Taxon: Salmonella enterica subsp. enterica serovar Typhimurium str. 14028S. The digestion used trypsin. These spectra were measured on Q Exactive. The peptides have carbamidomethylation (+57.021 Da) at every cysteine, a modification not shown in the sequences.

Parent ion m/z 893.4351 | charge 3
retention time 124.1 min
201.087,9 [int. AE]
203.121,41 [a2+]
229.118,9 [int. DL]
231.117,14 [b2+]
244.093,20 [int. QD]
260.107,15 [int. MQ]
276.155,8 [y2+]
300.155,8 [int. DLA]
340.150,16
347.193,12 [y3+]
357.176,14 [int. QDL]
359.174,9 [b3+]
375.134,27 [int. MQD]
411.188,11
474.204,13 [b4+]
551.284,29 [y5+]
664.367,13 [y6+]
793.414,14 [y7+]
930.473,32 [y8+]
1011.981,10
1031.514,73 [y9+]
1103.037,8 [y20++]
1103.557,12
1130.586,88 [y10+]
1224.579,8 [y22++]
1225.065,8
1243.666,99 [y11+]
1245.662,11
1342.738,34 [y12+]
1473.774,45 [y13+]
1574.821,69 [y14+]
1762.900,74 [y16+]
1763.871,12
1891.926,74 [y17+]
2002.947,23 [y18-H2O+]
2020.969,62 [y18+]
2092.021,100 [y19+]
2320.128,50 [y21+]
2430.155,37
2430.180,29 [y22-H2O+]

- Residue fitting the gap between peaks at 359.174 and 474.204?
  It works out to 115.030, which fits aspartate (D) (residue mass 115.027).

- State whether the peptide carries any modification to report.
  None.

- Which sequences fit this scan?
  VMQDLAEEGMTMVIVTHEIGFAEK (99%)

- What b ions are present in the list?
  b2, b3 and b4.